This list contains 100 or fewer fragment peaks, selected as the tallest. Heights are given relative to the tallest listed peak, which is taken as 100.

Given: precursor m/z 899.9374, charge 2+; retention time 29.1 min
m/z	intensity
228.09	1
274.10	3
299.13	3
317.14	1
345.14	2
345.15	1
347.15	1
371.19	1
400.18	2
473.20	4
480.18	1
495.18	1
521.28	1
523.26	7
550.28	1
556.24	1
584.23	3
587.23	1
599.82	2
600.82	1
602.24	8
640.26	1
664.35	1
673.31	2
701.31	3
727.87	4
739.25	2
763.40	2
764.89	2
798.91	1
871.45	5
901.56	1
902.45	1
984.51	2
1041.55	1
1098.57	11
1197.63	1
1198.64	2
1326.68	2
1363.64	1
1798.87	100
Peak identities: y5+ = 523.26, y7+ +YK(cam) = 871.45, y8+ +I = 984.51, y9+ +G = 1041.55, y9++ = 521.28, y10+ +G = 1098.57, y11+ +V = 1197.63, y12+ +E = 1326.68, y13++ +Q = 727.87, y14++ +A = 763.40, y15++ +A = 798.91, b3+ +SDA = 274.10, b4+ +A = 345.14, b5+ +Q = 473.20, b6+ +E = 602.24, b7+ +V = 701.31, b13+ = 1363.64, b6-H2O+ = 584.23, b13-H2O++ = 673.31, a4+ = 317.14, parent+ = 1798.87, internal AAQE = 400.18, y11+ iso1 = 1198.64
Best hit: SDAAQEVGGIYK(cam)SGGFR (0.75)
Neutral mass: 1797.860 Da

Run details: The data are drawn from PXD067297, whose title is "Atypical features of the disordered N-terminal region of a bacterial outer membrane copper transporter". Sample species: Caulobacter vibrioides NA1000. Sample details: strain: NA1000; medium: PYE. Protease: trypsin. Instrument | timsTOF Pro.